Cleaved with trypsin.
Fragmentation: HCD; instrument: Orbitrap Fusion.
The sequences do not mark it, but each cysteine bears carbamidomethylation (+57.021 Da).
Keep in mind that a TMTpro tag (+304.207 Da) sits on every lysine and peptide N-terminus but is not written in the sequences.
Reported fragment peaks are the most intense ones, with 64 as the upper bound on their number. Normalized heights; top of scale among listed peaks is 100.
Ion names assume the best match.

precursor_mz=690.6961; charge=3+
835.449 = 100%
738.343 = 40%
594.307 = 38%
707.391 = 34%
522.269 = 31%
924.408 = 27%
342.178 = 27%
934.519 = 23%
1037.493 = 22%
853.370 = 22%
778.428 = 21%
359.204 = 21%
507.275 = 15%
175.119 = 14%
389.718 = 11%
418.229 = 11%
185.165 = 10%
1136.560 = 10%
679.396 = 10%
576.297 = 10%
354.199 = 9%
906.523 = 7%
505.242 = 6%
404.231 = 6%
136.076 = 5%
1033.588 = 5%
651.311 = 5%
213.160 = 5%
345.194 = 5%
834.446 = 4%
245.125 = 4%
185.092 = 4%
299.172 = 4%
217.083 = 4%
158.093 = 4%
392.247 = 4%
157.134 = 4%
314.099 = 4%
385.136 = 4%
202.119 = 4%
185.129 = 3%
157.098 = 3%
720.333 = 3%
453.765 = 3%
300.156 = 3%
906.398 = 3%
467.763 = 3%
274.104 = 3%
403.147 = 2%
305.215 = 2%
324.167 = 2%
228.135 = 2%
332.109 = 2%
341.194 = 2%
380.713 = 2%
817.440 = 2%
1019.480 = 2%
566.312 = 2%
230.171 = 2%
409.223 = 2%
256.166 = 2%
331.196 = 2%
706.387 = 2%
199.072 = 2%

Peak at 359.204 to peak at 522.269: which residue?
The spacing of 163.065 matches tyrosine (Y), whose residue mass is 163.063.

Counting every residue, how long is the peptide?
Its length is 17 residues.

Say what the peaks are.
175.119 [y(1)], 359.204 [y(3)], 522.269 [y(4)], 651.311 [y(5)], 738.343 [y(6)], 853.370 [y(7)], 924.408 [y(8)], 1037.493 [y(9)], 1136.560 [y(10)], 392.247 [b(1)], 507.275 [b(2)], 594.307 [b(3)], 707.391 [b(4)], 778.428 [b(5)], 835.449 [b(6)], 934.519 [b(7)], 1033.588 [b(8)], 158.093 [y(1)-NH3], 245.125 [y(2)-NH3], 341.194 [y(3)-H2O], 342.178 [y(3)-NH3], 505.242 [y(4)-NH3], 720.333 [y(6)-H2O], 906.398 [y(8)-H2O], 1019.480 [y(9)-H2O], 576.297 [b(3)-H2O], 817.440 [b(6)-H2O], 566.312 [a(3)], 679.396 [a(4)], 906.523 [a(7)], 157.098 [internal GV], 157.134 [internal LA-CO], 185.092 [internal PS], 185.129 [internal LA], 185.165 [internal VI-CO], 199.072 [internal SE-H2O], 213.160 [internal VI], 217.083 [internal SE], 228.135 [internal AGV], 256.166 [internal GVV], 274.104 [internal ADS], 300.156 [internal IAD], 314.099 [internal DSE-H2O], 332.109 [internal DSE], 403.147 [internal ADSE], 136.076 [immonium Y], 305.215 [whole tag]

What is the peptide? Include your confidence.
SDSLAGVVIADSEYPSR, 99%

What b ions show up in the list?
b1, b2, b3, b4, b5, b6, b7 and b8.

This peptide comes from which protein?
Synaptobrevin homolog YKT6 (Ykt6, Q5EGY4), residues 72 to 88.

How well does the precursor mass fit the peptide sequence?
Against the calculated m/z of 690.6940, the error is +3.0 ppm.

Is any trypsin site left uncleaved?
None present.